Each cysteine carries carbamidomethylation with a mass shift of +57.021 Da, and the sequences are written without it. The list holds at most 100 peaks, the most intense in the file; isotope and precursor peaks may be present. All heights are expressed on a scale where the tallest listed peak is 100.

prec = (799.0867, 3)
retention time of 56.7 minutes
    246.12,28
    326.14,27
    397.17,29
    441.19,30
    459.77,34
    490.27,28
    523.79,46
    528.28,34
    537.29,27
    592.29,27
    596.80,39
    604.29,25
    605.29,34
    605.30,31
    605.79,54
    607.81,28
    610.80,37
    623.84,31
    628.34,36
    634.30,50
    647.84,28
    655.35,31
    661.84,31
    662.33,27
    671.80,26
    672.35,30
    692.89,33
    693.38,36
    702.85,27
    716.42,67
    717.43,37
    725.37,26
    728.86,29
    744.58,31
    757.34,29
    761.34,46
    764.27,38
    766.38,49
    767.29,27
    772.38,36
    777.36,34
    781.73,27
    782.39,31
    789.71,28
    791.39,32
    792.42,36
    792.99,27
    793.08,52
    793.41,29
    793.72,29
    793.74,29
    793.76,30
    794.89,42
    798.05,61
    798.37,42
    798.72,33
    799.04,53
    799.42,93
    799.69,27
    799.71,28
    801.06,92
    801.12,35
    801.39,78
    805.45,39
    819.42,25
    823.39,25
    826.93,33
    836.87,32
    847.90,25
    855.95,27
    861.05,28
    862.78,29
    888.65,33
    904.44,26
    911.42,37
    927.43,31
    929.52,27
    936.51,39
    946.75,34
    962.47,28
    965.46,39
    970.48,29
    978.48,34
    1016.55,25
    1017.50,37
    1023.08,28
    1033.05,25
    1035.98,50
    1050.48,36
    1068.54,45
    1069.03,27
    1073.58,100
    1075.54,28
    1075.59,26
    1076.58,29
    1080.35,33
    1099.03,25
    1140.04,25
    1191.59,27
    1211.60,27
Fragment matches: y10-H2O²⁺ = 528.28 | y10²⁺ = 537.29 | b11-NH3²⁺ = 596.80 | b11²⁺ = 605.30 | b12²⁺ = 661.84 | y13²⁺ = 692.89 | y6 = 716.42 | precursor-H2O³⁺ = 793.08 | precursor-H2O³⁺ iso1 = 793.41 | precursor-H2O³⁺ iso2 = 793.74 | y8 = 929.52 | y9 = 1016.55 | b19-NH3²⁺ = 1017.50 | y10 = 1073.58 | b20²⁺ = 1075.54 | b11-H2O = 1191.59
Top candidate: LMNEVVHTSPTIGSNVEEIVVK (confidence 60%); something else (confidence 40%)
Neutral mass: 2394.238 Da

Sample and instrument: The material is from Homo sapiens. Recorded for this sample: material: esophagogastric junction tissue. Proteolysis: trypsin. Recorded on autoflex.